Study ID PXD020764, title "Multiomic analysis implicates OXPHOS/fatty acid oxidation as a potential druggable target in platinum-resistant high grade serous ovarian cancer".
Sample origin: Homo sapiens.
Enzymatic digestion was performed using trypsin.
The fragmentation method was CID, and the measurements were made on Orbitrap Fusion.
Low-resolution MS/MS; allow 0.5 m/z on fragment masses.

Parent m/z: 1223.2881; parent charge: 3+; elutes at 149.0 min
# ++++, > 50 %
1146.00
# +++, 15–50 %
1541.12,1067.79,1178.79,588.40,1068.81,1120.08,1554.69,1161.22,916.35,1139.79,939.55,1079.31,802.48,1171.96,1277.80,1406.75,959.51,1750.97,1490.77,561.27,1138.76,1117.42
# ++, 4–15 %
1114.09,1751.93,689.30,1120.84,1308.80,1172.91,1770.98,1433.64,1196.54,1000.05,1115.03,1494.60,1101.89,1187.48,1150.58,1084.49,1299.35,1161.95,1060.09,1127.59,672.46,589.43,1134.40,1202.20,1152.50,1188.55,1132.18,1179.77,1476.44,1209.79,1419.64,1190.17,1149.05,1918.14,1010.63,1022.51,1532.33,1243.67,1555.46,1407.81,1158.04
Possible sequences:
1. (+229.16)-WGDAGAEYVVESTGVFTTMEK(+42.01)AGAHLQGGAK(+229.16) (0.99)
Modified residues: a TMT 6/10/11-plex tag on the N-terminus, acetylation on K21 and a TMT 6/10/11-plex tag on K31; Formula: C157[13C]8H253N39[15N]2O51S; Calculated monoisotopic mass: 3666.8394 Da; Mass error: +0.8 ppm; Cleavages seen: 15 of 30; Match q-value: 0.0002; Species: Homo sapiens
Peak assignments:
y4	561.27
b3	588.40
b3+i	589.43
y5-17	672.46
y5	689.30
y6	802.48
b7	916.35
y7	939.55
y16^2	959.51
b17^2 or y17-18^2	1000.05
y8	1010.63
y9	1067.79
y9+i	1068.81
y10	1138.76
b9	1178.79
b9+i	1179.77
y21^2	1196.54
b10	1277.80
y11	1308.80
b11	1406.75
b11+i	1407.81
b25^2	1433.64
y28^2	1541.12
b27^2	1554.69
b15	1750.97
b15+i	1751.93
y15	1770.98
y16	1918.14